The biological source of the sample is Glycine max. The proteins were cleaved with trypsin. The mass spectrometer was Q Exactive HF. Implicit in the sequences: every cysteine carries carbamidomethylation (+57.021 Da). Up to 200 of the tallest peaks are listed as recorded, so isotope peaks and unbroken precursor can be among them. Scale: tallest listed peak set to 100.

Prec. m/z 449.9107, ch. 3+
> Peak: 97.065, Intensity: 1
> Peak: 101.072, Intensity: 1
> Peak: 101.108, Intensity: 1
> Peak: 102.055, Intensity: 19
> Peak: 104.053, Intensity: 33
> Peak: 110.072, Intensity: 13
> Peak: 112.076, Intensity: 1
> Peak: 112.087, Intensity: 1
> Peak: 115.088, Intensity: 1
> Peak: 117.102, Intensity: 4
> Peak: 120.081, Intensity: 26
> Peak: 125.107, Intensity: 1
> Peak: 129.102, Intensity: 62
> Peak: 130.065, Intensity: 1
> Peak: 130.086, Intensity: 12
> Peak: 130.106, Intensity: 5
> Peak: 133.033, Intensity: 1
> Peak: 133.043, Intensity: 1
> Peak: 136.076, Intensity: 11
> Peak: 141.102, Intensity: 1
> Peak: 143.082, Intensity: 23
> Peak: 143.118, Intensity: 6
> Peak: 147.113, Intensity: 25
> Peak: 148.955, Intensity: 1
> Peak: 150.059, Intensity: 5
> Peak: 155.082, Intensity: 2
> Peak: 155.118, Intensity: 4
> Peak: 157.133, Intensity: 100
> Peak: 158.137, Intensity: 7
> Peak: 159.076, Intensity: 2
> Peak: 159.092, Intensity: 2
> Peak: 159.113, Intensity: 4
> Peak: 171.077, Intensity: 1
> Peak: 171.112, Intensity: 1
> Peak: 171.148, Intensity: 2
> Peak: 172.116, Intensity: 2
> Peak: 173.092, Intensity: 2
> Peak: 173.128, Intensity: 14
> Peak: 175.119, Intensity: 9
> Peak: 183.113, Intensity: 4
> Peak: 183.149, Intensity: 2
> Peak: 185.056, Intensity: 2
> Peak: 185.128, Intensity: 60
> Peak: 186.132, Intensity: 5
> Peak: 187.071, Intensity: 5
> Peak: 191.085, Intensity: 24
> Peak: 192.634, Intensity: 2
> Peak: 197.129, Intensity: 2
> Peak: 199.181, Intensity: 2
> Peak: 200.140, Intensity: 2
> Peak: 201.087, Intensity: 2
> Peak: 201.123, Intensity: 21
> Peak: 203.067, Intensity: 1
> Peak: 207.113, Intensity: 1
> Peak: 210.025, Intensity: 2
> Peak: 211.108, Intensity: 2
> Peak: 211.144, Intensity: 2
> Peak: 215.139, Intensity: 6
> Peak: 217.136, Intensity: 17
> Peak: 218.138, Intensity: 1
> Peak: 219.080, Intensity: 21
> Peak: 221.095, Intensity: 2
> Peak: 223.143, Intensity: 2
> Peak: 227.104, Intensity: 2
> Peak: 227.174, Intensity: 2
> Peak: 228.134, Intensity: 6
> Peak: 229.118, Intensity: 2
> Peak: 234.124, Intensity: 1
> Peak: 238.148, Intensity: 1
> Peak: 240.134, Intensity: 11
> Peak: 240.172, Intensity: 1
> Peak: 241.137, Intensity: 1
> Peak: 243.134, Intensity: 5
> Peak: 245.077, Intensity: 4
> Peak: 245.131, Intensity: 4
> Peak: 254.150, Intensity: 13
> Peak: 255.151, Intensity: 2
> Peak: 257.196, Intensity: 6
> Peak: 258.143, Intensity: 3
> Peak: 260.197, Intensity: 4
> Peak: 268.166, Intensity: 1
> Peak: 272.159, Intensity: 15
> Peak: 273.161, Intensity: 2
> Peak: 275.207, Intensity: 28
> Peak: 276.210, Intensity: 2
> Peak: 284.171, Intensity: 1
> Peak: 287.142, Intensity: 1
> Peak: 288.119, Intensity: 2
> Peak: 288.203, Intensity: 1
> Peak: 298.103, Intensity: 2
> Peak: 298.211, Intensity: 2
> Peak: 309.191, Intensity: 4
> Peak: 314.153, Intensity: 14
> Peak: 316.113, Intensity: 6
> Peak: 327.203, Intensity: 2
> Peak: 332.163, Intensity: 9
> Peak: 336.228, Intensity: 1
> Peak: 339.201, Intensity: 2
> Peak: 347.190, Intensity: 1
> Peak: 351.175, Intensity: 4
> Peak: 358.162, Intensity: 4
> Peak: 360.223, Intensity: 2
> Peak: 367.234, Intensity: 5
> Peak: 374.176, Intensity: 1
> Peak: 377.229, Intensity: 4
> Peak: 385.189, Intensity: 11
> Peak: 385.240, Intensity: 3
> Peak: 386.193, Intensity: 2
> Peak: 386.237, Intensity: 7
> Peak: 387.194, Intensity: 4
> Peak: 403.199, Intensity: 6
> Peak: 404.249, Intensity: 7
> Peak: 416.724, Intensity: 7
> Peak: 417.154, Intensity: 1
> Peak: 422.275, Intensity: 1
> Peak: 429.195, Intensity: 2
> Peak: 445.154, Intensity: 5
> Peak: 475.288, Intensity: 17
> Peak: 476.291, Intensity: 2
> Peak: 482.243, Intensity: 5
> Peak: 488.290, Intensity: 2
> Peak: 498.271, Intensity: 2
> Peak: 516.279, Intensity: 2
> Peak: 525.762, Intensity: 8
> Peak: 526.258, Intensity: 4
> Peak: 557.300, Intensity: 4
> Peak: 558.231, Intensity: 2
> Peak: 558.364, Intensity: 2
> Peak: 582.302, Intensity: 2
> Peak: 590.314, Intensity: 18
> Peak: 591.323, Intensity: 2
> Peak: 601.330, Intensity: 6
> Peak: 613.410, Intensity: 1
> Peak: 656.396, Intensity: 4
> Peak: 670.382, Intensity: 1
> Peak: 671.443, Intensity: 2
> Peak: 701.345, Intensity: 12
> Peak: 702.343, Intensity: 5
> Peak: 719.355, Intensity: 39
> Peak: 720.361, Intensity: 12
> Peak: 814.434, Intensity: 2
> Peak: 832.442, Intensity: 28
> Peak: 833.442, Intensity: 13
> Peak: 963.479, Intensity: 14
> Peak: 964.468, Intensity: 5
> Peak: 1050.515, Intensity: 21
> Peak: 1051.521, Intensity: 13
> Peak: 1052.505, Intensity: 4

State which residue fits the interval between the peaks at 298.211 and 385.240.
A gap of 87.029 fits serine (S), residue mass 87.032.

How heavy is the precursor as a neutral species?
Multiplying (m/z − 1.00728) by 3 gives a neutral mass of 1346.710 Da.

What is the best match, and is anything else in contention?
IALSMIEDAEKK - 99%

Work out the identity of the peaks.
157.133 a2, 129.102 y1-H2O, 185.128 b2, 719.355 y6, 104.053 imm(M), 832.442 y7, 275.207 y2, 147.113 y1, 191.085 internal SM-CO, 1050.515 y9, 201.123 internal LS, 219.080 internal SM, 102.055 imm(E), 590.314 y5, 475.288 y4, 217.136 internal MI-CO, 272.159 internal ALS, 173.128 internal LS-CO, 314.153 internal LSM-H2O, 963.479 y8, 1051.521 y9 isotope, 833.442 y7 isotope, 254.150 internal ALS-H2O, 130.086 y1-NH3, 701.345 y6-H2O, 720.361 y6 isotope, 240.134 internal EK-H2O, 332.163 internal LSM, 525.762 y9 2+, 158.137 a2 isotope, 386.237 y3-H2O, 416.724 y7 2+, 404.249 y3, 316.113 internal EDA, 215.139 internal IE-CO, 403.199 internal ALSM, 257.196 y2-H2O, 367.234 b4-H2O, 702.343 y6-H2O isotope, 445.154 internal EDAE, 482.243 y8 2+, 243.134 internal IE, 186.132 b2 isotope, 187.071 internal DA, 130.106 y1-H2O isotope, 358.162 internal IED, 245.077 internal ED, 245.131 internal MI, 183.113 internal LS-H2O, 351.175 y6-H2O 2+, 385.240 b4, 258.143 internal EK, 255.151 internal ALS-H2O isotope, 201.087 internal AE, 516.279 b5, 582.302 y10 2+, 476.291 y4 isotope, 298.211 b3, 429.195 internal IEDA, 488.290 a5, 298.103 internal EDA-H2O, 159.076 internal DA-CO, 273.161 internal ALS isotope, 173.092 internal AE-CO, 814.434 y7-H2O, 276.210 y2 isotope, 498.271 b5-H2O, 238.148 y4 2+, 374.176 internal MIE, 101.108 imm(K), 241.137 internal EK-H2O isotope, 218.138 internal MI-CO isotope

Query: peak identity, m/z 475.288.
That peak, m/z 475.288, is y4: the last 4 residues (AEKK), charge 1+.

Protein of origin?
Cysteine synthase (LOC100775420, I1LBI3), residues 52 to 63; it is shared, with other genes numbering 3.

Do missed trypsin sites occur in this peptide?
The peptide has 1, after K11.